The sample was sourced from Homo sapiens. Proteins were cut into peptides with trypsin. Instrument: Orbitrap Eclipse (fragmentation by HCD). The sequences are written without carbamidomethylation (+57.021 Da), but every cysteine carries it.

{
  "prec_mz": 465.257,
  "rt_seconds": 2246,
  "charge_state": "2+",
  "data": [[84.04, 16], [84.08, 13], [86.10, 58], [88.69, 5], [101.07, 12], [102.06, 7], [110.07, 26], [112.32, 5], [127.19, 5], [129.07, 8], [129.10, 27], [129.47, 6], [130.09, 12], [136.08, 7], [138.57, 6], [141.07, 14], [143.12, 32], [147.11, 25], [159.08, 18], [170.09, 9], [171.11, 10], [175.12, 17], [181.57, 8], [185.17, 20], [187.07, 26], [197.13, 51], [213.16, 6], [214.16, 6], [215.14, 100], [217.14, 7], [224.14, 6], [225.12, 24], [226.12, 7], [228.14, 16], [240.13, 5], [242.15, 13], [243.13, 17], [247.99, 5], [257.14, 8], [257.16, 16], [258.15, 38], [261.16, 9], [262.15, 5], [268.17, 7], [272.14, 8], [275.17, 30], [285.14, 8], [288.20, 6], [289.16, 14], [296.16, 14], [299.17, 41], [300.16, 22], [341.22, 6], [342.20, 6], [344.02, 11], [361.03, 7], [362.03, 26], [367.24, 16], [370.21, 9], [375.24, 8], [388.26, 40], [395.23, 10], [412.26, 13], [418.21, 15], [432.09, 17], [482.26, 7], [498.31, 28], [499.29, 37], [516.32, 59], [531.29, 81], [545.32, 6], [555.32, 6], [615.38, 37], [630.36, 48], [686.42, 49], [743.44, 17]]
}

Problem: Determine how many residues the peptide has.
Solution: A total of 9 residues.

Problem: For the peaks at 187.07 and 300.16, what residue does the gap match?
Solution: The difference is 113.09, which corresponds to leucine or isoleucine (L/I), residue mass 113.08.

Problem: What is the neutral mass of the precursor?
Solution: 928.499 Da = 2 × (m/z − 1.00728).

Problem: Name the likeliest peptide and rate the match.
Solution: GELVGVNNK [99%]

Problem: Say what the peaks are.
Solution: 84.04 = immonium E-H2O, 84.08 = immonium K-NH3, 86.10 = immonium L/I, 102.06 = immonium E, 129.10 = y1-H2O+, 130.09 = y1-NH3+, 147.11 = y1+, 159.08 = a2+, 187.07 = b2+, 261.16 = y2+, 300.16 = b3+, 370.21 = int VGVN, 531.29 = y5+, 555.32 = b6+, 630.36 = y6+, 743.44 = y7+

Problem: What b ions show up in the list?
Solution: b2, b3 and b6.

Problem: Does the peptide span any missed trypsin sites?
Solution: No site was missed.

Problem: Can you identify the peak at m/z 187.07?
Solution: m/z 187.07 is b2+: the first 2 residues (GE), charge 1+.

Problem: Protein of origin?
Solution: Isoform 2 of Stomatin-like protein 3 (STOML3, Q8TAV4-2), residues 5 to 13.